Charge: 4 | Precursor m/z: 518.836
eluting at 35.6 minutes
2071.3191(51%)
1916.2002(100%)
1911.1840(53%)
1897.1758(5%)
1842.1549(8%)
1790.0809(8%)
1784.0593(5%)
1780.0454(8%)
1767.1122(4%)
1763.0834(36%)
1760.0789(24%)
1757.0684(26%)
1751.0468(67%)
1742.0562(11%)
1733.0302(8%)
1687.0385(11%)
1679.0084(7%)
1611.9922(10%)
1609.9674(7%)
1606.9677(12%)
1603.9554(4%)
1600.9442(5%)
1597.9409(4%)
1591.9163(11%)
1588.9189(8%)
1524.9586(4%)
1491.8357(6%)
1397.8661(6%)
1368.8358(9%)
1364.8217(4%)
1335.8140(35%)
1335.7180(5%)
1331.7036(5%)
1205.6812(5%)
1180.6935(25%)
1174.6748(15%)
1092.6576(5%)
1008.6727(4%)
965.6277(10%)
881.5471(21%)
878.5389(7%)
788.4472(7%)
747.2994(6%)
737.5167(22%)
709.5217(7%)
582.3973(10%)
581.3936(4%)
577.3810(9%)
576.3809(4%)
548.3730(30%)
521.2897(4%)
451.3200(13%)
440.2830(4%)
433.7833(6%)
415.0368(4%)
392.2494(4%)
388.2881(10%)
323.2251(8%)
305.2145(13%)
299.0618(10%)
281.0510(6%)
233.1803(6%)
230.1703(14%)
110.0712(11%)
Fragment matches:
| m/z | ion |
|---|---|
| 451.3200 | y1 |
| 548.3730 | y2 |
| 1335.8140 | y6 |
| 737.5167 | b1 |
| 1092.6576 | b4 |
| 1524.9586 | b5 |
| 709.5217 | a1 |
| 305.2145 | whole tag |
Best hit: [+304.2071]-K[+304.2071]PEEK[+304.2071]PK[+304.2071] - very likely
Modifications: a TMTpro tag on the N-terminus, a TMTpro tag on K1, a TMTpro tag on K5 and a TMTpro tag on K7; Chemical formula: C70[13C]28H166N14[15N]8O24; Share of listed intensity explained: 15%; Backbone bonds with an ion: 4 of 6; Measured neutral mass: 2071.315 Da

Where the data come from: Biological source: Rattus norvegicus. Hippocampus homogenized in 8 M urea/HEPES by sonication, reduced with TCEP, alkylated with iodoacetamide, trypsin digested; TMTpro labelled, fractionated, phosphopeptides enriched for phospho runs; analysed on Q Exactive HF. Experimental condition: material: hippocampus; time: young adult (8 weeks old at start); tmt mix: ethanol gavage and water gavage rats; fraction: 12. The peptides come from proteins digested with trypsin. Source instrument: Q Exactive HF.